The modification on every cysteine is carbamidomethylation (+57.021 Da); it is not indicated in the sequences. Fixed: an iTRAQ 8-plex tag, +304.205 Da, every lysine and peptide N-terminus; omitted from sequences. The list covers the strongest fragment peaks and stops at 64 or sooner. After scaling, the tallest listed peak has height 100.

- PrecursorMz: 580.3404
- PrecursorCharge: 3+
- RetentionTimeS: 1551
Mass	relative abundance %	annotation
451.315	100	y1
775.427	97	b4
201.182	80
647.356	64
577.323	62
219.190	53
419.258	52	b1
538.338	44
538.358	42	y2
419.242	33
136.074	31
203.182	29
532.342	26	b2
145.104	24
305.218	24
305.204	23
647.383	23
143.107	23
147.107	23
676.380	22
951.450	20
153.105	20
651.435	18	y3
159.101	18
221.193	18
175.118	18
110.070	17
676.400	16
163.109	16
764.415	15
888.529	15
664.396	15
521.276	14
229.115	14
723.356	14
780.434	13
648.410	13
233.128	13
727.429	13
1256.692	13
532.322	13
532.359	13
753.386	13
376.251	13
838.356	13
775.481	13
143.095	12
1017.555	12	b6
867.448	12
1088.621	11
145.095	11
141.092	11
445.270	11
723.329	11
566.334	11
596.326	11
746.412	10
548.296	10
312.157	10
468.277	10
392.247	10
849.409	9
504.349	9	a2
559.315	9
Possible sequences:
1. NLDQLEALSK - 0.99
Precursor error: -5.3 ppm
Share of listed intensity explained: 24%
Backbone bonds with an ion: 7 of 9
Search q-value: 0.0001
Measured neutral mass: 1737.999 Da
Order taken from the database: D3-Q4, L5-E6

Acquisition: The sample analysed here came from Arachis hypogaea. The sample: run type: fraction series; material: shell; extract: high-pH reversed-phase peptide fraction; itraq channels: mixed treatment conditions. The digesting enzyme was trypsin. MS used: TripleTOF 5600.